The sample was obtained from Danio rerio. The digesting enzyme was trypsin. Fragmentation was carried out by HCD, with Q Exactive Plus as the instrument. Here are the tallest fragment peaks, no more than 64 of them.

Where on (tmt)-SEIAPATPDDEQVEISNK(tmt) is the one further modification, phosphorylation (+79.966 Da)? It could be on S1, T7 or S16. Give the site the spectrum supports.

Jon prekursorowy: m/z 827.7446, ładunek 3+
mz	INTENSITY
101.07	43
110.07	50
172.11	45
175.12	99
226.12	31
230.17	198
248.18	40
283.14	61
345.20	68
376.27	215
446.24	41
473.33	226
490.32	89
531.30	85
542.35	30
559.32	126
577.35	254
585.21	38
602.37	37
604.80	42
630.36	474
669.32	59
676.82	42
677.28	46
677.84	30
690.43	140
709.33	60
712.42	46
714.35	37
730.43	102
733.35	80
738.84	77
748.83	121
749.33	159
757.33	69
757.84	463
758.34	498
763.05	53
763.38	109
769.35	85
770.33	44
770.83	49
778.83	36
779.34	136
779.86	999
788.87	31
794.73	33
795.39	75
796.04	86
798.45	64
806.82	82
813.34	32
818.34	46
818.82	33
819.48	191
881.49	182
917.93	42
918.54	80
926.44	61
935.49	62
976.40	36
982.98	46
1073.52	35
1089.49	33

b3 at 559.32, b4 at 630.36 and b6 at 798.45: consistent with T7, not with S1. y3 at 577.35, y4 at 690.43 and y5 at 819.48 will fit T7 but will not fit S16. The modification is placed on T7, which gives (tmt)-SEIAPAT(ph)PDDEQVEISNK(tmt).

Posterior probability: 0.99
Annotated peaks: 376.27 y1; 490.32 y2; 577.35 y3; 690.43 y4; 819.48 y5; 918.54 y6; 926.44 y14²⁺; 446.24 b2; 559.32 b3; 630.36 b4; 798.45 b6; 881.49 b7-H3PO4; 602.37 a4; 585.21 internal PDDEQ; 101.07 imm. Q; 230.17 whole tag